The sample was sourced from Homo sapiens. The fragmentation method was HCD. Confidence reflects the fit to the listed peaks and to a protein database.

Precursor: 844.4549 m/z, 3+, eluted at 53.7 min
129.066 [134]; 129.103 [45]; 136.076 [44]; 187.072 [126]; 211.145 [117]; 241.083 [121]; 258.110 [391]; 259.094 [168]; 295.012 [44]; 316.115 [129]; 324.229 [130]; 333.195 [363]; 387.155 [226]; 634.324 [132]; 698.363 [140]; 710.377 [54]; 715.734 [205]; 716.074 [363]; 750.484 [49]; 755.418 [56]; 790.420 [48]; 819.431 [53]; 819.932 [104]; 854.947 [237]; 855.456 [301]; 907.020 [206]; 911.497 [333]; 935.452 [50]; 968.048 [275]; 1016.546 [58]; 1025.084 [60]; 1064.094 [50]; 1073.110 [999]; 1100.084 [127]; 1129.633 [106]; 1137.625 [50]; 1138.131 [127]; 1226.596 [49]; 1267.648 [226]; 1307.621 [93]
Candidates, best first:
#1 AGEEPLLLAELKPGRPHQFDWK (90%)
PTMs: none; Mass error: +3.8 ppm; Matched intensity: 78%; Bond coverage: 10 of 21; Species: Homo sapiens; Neutral mass: 2530.343 Da; Residues the ladder does not order: A1-G2, P5-L6, E10-L11, P13-D20, W21-K22
Assigned peaks:
- b2, 129.066
- y1-18, 129.103
- int. GE, 187.072
- int. PL, 211.145
- int. EE-18, 241.083
- b3, 258.110
- int. EE, 259.094
- int. GEE, 316.115
- int. PLL, 324.229
- y2, 333.195
- b4, 387.155
- y10^2, 634.324
- y11^2, 698.363
- b7, 710.377
- y13^2, 819.431
- y13^2 13C, 819.932
- y14^2, 854.947
- y14^2 13C, 855.456
- y15^2, 911.497
- y16^2, 968.048
- y18-18^2, 1064.094
- y18^2, 1073.110
- b20^2, 1100.084
- y19^2, 1137.625
- y19^2 13C, 1138.131
- y10, 1267.648